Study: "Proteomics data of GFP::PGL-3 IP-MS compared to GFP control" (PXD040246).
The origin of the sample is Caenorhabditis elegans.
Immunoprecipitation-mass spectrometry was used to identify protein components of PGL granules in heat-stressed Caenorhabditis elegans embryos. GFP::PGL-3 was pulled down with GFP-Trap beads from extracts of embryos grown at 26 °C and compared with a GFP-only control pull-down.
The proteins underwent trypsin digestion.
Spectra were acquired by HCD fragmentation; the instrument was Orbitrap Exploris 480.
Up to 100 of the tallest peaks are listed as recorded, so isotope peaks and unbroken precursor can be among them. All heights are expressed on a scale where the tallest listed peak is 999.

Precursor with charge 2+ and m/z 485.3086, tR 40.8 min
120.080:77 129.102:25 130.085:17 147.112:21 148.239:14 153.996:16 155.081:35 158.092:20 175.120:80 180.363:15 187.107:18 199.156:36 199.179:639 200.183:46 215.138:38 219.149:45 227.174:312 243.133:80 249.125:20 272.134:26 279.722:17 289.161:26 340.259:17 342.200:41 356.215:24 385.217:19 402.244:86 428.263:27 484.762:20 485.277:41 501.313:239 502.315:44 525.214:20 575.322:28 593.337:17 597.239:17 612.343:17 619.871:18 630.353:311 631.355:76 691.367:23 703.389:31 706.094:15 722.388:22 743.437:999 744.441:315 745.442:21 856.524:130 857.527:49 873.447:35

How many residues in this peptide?
Residues: 8.

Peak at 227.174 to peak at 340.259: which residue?
Delta = 113.085; match: leucine or isoleucine (L/I) (residue mass 113.084).

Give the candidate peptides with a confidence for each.
IILEVINR
How sure: firm

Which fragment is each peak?
175.120,y1+
289.161,y2+
402.244,y3+
501.313,y4+
630.353,y5+
743.437,y6+
856.524,y7+
227.174,b2+
340.259,b3+
158.092,y1-NH3+
272.134,y2-NH3+
385.217,y3-NH3+
612.343,y5-H2O+
199.179,a2+
215.138,internal LE-CO
243.133,internal LE
342.200,internal LEV
356.215,internal ILE
200.183,a2+ 13C
502.315,y4+ 13C
631.355,y5+ 13C
744.441,y6+ 13C
745.442,y6+ 13C2
857.527,y7+ 13C

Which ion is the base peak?
Ion y6+ is the peak at m/z 743.437: the last 6 residues (LEVINR), charge 1+.